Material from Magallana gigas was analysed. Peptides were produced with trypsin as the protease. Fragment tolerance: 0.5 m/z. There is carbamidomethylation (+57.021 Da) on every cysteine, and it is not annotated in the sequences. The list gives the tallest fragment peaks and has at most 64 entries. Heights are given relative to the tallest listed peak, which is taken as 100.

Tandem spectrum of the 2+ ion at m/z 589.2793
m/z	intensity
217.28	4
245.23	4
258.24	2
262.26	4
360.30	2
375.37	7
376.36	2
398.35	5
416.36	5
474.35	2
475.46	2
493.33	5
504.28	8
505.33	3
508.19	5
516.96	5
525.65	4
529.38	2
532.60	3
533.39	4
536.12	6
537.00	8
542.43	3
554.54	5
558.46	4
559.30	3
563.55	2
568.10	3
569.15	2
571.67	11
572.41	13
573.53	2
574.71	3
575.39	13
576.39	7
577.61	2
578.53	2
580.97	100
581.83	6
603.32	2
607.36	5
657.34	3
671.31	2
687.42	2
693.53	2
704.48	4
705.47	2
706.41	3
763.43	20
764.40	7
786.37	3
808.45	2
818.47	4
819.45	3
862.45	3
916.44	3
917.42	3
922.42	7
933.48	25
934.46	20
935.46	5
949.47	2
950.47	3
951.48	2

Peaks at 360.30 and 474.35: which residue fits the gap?
A residue mass of 114.04, that of asparagine (N), matches the observed gap of 114.05.

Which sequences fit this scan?
LMDNEAELSR, almost certain, 99%

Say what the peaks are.
mz,ion
217.28,a2
245.23,b2
262.26,y2
360.30,b3
375.37,y3
376.36,y3 M+1
474.35,b4
504.28,y4
505.33,y4 M+1
575.39,y5
576.39,y5 M+1
603.32,b5
657.34,b6-NH3
687.42,y6-NH3
704.48,y6
705.47,y6 M+1
786.37,b7-NH3
818.47,y7
933.48,y8

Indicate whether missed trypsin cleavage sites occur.
No missed sites.

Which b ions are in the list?
b2, b3, b4 and b5.